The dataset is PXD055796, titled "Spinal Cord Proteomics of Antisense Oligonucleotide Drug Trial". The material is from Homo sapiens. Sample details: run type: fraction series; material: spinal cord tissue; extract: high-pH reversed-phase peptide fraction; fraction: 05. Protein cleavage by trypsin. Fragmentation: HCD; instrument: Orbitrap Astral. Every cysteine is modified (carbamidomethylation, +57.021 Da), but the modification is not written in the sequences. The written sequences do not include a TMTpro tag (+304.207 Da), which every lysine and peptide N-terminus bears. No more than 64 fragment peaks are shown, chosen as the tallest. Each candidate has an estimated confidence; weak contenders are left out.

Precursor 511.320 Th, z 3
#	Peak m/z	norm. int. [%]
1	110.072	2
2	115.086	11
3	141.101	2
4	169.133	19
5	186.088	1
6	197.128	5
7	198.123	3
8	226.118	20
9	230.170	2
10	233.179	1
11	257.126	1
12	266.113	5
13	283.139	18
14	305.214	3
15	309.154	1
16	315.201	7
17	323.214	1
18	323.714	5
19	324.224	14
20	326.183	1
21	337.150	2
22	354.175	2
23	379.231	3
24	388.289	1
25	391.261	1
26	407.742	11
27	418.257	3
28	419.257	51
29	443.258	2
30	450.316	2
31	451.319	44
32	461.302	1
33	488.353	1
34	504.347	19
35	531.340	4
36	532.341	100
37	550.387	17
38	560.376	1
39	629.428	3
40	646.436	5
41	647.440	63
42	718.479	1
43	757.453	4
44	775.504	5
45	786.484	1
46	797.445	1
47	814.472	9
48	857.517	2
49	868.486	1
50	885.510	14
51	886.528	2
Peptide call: NIPQGAPVK
Confidence in the match: 0.99
Molecular formula: C57[13C]14H120N14[15N]4O18
Organism: Homo sapiens
Order not shown by the fragments: P3-Q4
Peak identities: 169.133 is int. PV-CO | 186.088 is int. QG | 197.128 is int. PV | 198.123 is int. PQ-CO | 226.118 is int. PQ | 257.126 is int. QGA | 283.139 is int. PQG | 305.214 is whole tag | 324.224 is y3++ | 354.175 is int. PQGA | 391.261 is a1 | 419.257 is b1 | 451.319 is y1 | 504.347 is a2 | 532.341 is b2 | 550.387 is y2 | 629.428 is y3-H2O | 647.440 is y3 | 718.479 is y4 | 757.453 is b4 | 775.504 is y5 | 797.445 is b5-NH3 | 814.472 is b5 | 857.517 is a6 | 868.486 is b6-NH3 | 885.510 is b6 | 886.528 is y6-NH3